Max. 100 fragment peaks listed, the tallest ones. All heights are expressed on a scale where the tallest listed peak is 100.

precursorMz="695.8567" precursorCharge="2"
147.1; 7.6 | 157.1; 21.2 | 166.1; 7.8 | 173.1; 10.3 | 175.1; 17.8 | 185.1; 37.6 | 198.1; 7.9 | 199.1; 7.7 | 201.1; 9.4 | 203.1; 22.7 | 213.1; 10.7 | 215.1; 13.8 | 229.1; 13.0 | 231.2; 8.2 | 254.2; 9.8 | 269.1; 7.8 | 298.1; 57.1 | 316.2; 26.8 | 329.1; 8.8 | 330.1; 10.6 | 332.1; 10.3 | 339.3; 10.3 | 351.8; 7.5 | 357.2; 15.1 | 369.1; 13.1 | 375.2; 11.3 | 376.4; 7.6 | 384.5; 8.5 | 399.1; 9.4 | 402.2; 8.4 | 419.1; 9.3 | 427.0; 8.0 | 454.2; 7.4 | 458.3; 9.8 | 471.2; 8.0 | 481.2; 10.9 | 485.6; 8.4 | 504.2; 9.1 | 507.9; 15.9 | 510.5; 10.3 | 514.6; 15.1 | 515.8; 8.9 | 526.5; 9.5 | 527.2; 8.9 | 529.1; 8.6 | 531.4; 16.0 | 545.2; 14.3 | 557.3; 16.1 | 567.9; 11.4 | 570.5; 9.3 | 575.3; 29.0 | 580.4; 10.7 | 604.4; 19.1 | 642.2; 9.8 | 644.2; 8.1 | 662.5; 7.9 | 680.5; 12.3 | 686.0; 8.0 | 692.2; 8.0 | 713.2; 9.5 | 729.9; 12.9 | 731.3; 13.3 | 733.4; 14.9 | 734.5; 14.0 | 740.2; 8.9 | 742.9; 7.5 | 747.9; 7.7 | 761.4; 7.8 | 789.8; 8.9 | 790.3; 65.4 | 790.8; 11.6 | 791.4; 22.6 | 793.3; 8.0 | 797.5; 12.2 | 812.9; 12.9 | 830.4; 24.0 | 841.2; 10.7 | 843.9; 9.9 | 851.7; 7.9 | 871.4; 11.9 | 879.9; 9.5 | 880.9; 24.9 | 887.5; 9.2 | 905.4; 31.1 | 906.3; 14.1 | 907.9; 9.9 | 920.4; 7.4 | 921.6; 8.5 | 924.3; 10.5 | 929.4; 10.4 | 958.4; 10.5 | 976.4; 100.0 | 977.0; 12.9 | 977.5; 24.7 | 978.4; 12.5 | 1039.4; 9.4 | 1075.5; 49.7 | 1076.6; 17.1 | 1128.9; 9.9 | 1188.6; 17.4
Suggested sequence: TTIVADGGTAEEVK
Probability correct: 0.99
PTMs: none | Elemental formula: C58H99N15O24 | Intensity explained: 41% | Cleavages seen: 10 of 13 | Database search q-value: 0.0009 | Species: Trichodesmium erythraeum | Termini: one end was not made by the enzyme | Stretches of unproven order: G8-T9, E12-V13
Identified fragments: 147.1 y1+ | 375.2 y3+ | 504.2 y4+ | 575.3 y5+ | 733.4 y7+ | 790.3 y8+ | 905.4 y9+ | 976.4 y10+ | 1075.5 y11+ | 1188.6 y12+ | 203.1 b2+ | 316.2 b3+ | 887.5 b10+ | 229.1 y2-NH3+ | 557.3 y5-H2O+ | 958.4 y10-H2O+ | 185.1 b2-H2O+ | 298.1 b3-H2O+ | 175.1 a2+ | 458.3 a5+ | 906.3 y9+ 13C | 1076.6 y11+ 13C

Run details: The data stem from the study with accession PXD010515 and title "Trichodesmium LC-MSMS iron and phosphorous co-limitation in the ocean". Sample organism: Trichodesmium erythraeum IMS101. Experimental condition: strain: IMS101. The peptides come from proteins digested with trypsin. Instrument: Orbitrap Fusion. Expect fragment mass errors of up to 0.5 m/z.